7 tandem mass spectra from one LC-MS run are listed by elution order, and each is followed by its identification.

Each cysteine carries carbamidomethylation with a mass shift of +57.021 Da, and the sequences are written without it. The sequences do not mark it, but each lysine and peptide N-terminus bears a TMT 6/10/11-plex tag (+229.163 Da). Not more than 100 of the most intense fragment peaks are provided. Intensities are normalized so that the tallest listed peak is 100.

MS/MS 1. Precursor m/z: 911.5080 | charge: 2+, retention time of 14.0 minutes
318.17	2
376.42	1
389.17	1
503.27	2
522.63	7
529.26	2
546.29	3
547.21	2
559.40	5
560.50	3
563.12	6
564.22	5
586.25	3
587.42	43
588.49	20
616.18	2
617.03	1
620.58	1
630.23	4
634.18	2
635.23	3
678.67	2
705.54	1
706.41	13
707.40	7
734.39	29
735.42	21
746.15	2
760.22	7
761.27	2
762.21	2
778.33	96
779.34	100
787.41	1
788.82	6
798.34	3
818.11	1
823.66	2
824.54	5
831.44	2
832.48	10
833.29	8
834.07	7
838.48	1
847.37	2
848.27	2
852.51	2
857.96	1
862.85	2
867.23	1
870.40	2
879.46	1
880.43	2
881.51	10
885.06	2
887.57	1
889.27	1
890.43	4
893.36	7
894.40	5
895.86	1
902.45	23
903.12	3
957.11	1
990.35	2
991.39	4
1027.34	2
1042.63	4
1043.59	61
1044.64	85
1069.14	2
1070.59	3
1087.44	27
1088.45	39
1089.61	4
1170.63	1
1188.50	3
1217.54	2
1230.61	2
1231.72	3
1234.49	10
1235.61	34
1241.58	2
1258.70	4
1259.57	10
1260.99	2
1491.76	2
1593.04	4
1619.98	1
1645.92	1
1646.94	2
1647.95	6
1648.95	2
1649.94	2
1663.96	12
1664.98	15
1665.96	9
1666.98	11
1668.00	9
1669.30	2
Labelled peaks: 563.12 (y5+) | 778.33 (y8+) | 893.36 (y9+) | 990.35 (y10+) | 1087.44 (y11+) | 1234.49 (y12+) | 587.42 (b1+) | 734.39 (b2+) | 831.44 (b3+) | 1043.59 (b5+) | 1258.70 (b8+) | 1646.94 (b12+) | 546.29 (y5-NH3+) | 616.18 (y6-H2O+) | 779.34 (b11-H2O++) | 559.40 (a1+) | 706.41 (a2+) | 588.49 (b1+ iso1)
Proposed sequence: KFPPDGSAPYGAR as its M+1 isotope
Confidence: high

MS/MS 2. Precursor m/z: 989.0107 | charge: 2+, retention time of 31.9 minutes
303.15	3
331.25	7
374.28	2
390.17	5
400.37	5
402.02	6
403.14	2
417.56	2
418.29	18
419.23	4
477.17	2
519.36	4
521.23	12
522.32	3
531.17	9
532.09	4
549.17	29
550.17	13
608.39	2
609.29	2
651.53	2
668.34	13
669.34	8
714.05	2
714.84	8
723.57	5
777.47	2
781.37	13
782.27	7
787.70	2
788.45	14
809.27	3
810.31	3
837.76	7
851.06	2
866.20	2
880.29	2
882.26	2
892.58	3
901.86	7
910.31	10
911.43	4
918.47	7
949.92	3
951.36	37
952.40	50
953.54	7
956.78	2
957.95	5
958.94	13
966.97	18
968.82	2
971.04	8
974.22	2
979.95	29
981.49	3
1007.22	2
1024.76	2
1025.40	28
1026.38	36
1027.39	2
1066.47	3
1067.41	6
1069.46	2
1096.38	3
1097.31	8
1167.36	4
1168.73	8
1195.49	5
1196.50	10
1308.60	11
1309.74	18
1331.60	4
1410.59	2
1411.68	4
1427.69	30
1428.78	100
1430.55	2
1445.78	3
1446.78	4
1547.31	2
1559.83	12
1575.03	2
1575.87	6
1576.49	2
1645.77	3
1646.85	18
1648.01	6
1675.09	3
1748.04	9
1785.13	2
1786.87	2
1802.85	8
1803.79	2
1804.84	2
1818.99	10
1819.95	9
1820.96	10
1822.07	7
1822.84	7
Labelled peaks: 402.02 (y3+) | 668.34 (y5+) | 781.37 (y6+) | 951.36 (y8+) | 1066.47 (y9+) | 1427.69 (y12+) | 331.25 (b1+) | 418.29 (b2+) | 549.17 (b3+) | 809.27 (b5+) | 910.31 (b6+) | 1025.40 (b7+) | 1096.38 (b8+) | 1195.49 (b9+) | 1308.60 (b10+) | 1445.78 (b11+) | 1410.59 (y12-NH3+) | 400.37 (b2-H2O+) | 390.17 (a2+) | 521.23 (a3+) | 531.17 (y4+ or b3-H2O+) | 403.14 (y3+ iso1) | 419.23 (b2+ iso1) | 550.17 (b3+ iso1) | 782.27 (y6+ iso1) | 911.43 (b6+ iso1)
Proposed sequence: TSMPYTDAVIHEVQR as its M+1 isotope
Confidence: fairly high
Other contenders: TSMPYTDAVIHEVQ[+0.9840]R, very low
The 1 Da shift has two readings: isotope or deamidation.

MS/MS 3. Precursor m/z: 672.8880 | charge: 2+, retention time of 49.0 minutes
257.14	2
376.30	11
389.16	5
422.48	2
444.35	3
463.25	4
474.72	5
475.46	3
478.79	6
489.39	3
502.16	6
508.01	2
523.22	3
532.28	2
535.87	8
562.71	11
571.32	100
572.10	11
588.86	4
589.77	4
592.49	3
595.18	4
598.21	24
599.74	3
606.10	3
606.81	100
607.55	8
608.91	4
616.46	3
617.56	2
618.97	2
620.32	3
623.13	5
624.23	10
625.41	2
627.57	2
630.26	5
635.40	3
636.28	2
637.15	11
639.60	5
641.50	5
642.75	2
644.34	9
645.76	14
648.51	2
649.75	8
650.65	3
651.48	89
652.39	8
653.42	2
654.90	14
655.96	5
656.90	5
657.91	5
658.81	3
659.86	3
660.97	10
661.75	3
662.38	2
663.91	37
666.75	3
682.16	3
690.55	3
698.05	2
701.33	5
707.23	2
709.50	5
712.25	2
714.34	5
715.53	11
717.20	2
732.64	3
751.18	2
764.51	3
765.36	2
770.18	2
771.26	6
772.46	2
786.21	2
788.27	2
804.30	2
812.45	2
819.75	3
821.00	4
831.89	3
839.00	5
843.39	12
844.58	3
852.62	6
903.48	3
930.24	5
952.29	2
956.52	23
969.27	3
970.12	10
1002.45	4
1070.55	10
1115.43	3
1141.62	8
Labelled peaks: 389.16 (y4+) | 502.16 (y5+) | 630.26 (y6+) | 701.33 (y7+) | 1002.45 (y10+) | 644.34 (b4+) | 715.53 (b5+) | 843.39 (b6+) | 956.52 (b7+) | 1070.55 (b8+) | 1141.62 (b9+) | 663.91 (prec-H2O++) | 844.58 (b6+ iso1)
Proposed sequence: ITSLAQLNAAN
Confidence: fairly high

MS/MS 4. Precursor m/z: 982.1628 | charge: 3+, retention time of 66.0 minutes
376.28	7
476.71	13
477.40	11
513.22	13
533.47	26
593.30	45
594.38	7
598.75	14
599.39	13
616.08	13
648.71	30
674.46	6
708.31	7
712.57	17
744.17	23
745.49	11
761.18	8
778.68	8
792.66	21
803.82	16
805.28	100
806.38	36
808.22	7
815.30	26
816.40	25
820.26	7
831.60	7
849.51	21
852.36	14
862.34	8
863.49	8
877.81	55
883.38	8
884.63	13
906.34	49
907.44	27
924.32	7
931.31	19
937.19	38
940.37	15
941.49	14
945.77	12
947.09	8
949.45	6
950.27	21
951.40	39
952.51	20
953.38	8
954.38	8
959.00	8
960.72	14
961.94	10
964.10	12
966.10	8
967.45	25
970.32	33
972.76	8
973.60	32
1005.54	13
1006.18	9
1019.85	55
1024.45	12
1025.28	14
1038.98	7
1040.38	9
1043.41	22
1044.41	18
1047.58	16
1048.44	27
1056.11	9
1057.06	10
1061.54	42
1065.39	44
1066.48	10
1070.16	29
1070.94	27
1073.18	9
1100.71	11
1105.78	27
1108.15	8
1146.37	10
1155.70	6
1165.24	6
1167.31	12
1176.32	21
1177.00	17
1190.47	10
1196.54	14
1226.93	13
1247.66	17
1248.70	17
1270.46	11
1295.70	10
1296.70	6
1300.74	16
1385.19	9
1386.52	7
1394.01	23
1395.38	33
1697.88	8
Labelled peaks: 376.28 (y1+) | 593.30 (y3+) | 708.31 (y4+) | 805.28 (y5+) | 906.34 (y6+) | 1043.41 (y7+) | 1190.47 (y8+) | 761.18 (y11++) | 940.37 (y14++) | 1100.71 (y17++) | 616.08 (b4+) | 744.17 (b5+) | 815.30 (b6+) | 476.71 (b7++) | 533.47 (b8++) | 1196.54 (b9+) | 598.75 (b9++) | 1295.70 (b10+) | 648.71 (b10++) | 712.57 (b11++) | 792.66 (b12++) | 877.81 (b14++) | 951.40 (b15++) | 1019.85 (b16++) | 1070.16 (b17++) | 1176.32 (b19++) | 1048.44 (b8-NH3+) | 924.32 (a7+) | 1065.39 (b8+ or y16++) | 1247.66 (y9+ or b20-NH3++) | 594.38 (y3+ iso1) | 806.38 (y5+ iso1) | 907.44 (y6+ iso1) | 1044.41 (y7+ iso1) | 1296.70 (b10+ iso1)
Proposed sequence: DASLQAHLMVQCLGFHTPDCGK as its M+1 isotope
Confidence: fairly high
Other contenders: DASLQAHLMVQ[+0.9840]CLGFHTPDCGK, very low
The 1 Da shift has two readings: isotope or deamidation.

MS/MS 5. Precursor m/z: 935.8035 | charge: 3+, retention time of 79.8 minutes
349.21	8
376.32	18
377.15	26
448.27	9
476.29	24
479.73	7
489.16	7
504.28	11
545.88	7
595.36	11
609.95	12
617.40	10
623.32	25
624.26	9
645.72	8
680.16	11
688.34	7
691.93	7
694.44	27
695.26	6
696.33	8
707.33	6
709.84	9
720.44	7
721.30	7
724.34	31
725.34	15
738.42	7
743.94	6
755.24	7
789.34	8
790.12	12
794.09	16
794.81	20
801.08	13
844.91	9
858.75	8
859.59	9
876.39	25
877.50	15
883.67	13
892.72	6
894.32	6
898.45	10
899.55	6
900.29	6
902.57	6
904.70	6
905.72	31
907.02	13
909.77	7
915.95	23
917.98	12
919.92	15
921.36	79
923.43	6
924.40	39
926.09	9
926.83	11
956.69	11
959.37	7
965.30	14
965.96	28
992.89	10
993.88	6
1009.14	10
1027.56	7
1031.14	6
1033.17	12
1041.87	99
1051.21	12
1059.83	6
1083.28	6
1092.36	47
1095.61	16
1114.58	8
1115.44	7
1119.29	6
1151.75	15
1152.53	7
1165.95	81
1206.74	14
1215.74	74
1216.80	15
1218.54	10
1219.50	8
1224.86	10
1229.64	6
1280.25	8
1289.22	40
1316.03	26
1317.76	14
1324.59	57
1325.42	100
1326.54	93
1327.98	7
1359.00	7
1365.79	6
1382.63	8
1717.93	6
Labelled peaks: 376.32 (y1+) | 504.28 (y2+) | 617.40 (y3+) | 688.34 (y4+) | 789.34 (y5+) | 876.39 (y6+) | 1027.56 (y7+) | 1114.58 (y8+) | 694.44 (y10++) | 794.81 (y12++) | 858.75 (y13++) | 924.40 (y14++) | 992.89 (y15++) | 1041.87 (y16++) | 1092.36 (y17++) | 1165.95 (y18++) | 377.15 (b1+) | 476.29 (b2+) | 623.32 (b3+) | 724.34 (b4+) | 479.73 (b6++) | 1218.54 (b8+) | 609.95 (b8++) | 709.84 (b10++) | 790.12 (b11++) | 965.30 (b14++) | 1009.14 (b15++) | 1151.75 (b18++) | 1215.74 (b19++) | 349.21 (a1+) | 448.27 (a2+) | 595.36 (a3+) | 696.33 (a4+) | 624.26 (b3+ iso1) | 725.34 (b4+ iso1) | 877.50 (y6+ iso1) | 1115.44 (y8+ iso1) | 1219.50 (b8+ iso1)
Proposed sequence: FVFTPHMEAECLSESTALQK, carrying a sodium ion in place of a proton (+21.982 Da) at an undetermined site
Confidence: fairly high

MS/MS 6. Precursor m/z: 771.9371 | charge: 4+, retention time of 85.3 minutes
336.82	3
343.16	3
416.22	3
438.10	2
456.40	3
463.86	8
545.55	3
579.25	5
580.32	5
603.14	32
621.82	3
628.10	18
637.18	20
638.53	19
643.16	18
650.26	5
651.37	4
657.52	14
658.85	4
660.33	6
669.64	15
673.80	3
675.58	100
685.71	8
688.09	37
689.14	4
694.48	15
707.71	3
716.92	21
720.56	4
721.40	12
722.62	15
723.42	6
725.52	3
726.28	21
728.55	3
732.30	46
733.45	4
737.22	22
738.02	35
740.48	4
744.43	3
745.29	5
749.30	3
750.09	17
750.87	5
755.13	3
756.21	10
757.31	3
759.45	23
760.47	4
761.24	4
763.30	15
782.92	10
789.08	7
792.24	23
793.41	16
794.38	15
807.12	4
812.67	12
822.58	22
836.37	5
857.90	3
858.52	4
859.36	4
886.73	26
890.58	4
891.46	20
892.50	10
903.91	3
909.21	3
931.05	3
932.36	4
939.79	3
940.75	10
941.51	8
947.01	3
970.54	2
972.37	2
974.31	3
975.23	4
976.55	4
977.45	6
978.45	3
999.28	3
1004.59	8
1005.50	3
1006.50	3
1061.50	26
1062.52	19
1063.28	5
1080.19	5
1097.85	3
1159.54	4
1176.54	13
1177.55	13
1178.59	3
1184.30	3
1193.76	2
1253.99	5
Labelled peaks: 416.22 (y3+) | 579.25 (y4+) | 650.26 (y5+) | 792.24 (y7+) | 891.46 (y8+) | 1004.59 (y9+) | 1061.50 (y10+) | 1176.54 (y11+) | 657.52 (y12++) | 750.09 (y15++) | 940.75 (y19++) | 343.16 (b1+) | 603.14 (b6++) | 638.53 (b7++) | 688.09 (b8++) | 737.22 (b9++) | 822.58 (b11++) | 886.73 (b13++) | 637.18 (b14+++) | 675.58 (b15+++) | 694.48 (b16+++) | 732.30 (b17+++) | 812.67 (b20+++) | 721.40 (y6+ or y14++) | 892.50 (y8+ iso1) | 1005.50 (y9+ iso1) | 1062.52 (y10+ iso1)
Proposed sequence: LKPEYDAVVIGAGHN[+0.9840]GLVAAAYLQR
Confidence: fairly high

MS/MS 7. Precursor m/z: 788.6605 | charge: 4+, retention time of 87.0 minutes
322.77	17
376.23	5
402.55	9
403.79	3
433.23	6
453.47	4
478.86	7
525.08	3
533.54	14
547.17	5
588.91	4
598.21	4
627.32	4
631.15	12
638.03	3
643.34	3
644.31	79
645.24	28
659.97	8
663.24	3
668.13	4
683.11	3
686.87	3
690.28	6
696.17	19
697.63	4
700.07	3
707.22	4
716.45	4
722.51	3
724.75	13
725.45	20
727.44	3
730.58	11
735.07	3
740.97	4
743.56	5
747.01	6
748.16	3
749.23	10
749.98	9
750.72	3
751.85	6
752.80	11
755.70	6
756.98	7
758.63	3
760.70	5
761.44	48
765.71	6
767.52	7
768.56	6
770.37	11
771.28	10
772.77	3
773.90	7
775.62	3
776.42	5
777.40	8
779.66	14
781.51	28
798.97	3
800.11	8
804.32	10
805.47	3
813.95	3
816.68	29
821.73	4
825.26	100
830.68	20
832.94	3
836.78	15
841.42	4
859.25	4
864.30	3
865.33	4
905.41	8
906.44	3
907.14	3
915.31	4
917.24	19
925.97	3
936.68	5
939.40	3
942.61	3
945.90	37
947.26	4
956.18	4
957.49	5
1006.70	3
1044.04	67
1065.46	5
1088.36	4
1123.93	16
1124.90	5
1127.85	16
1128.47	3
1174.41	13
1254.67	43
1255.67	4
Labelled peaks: 376.23 (y1+) | 433.23 (y2+) | 644.31 (y4+) | 322.77 (y4++) | 804.32 (y5+) | 905.41 (y6+) | 1065.46 (y7+) | 533.54 (y7++) | 724.75 (b7++) | 781.51 (b8++) | 825.26 (b9++) | 917.24 (b11++) | 945.90 (b12++) | 1044.04 (b14++) | 1123.93 (b15++) | 1174.41 (b16++) | 730.58 (b2-NH3+) | 645.24 (y4+ iso1) | 805.47 (y5+ iso1) | 906.44 (y6+ iso1)
Proposed sequence: KCEWLCLLSPSGPVCTCPNGK as its M+1 isotope
Confidence: high

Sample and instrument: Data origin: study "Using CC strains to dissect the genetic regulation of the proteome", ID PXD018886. The material is from Mus musculus. Sample details: material: liver; strain: Collaborative Cross inbred strains (mixed); mixed: 10 Collaborative Cross mice of both sexes plus pooled reference channel. The protease used was trypsin. Tandem mass spectra were obtained on Orbitrap Fusion Lumos by means of CID fragmentation. Fragment tolerance: 0.5 m/z.